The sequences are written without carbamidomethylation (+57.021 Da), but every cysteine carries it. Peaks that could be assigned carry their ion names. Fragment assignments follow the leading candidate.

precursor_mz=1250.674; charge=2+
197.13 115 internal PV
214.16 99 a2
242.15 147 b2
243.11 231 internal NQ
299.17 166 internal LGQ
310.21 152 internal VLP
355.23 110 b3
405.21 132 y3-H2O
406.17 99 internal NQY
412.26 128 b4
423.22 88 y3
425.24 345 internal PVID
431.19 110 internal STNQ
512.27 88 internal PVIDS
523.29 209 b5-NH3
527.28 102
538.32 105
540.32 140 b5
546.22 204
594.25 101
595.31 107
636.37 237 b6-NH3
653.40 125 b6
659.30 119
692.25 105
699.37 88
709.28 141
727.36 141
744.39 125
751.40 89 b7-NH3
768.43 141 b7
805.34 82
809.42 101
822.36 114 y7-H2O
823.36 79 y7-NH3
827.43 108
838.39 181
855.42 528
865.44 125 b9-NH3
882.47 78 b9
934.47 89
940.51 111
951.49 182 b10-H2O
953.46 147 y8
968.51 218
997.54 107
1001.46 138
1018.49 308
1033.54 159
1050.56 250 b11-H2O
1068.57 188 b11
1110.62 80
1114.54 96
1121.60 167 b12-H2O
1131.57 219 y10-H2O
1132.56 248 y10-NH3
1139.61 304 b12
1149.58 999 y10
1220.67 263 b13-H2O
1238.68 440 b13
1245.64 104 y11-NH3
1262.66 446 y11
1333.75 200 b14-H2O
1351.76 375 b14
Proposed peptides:
* QILGQLDGGSVAVLPVIDSTNQYL (99%)
PTMs: none; Monoisotopic mass: 2499.3221 Da; Cleavages seen: 13 of 23; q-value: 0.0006; Protein: Bifunctional ligase/repressor BirA (birA, P06709); Species: Escherichia coli; Precursor neutral mass: 2499.333 Da; Cleavage: one end was not made by the enzyme; Residues the ladder does not order: Q1-I2, S10-V11, P15-V16, I17-N21, Q22-L24

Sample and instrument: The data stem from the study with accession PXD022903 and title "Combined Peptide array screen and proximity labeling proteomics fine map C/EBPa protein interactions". Sample source (organism): Homo sapiens. Conditions of this sample: strain: NB4; material: cells; extract: neutravidin pulldown of biotinylated proteins; method: BioID, label-free DDA, Q Exactive HF-X. Digestion of the proteins employed trypsin. How were the ions fragmented? By HCD.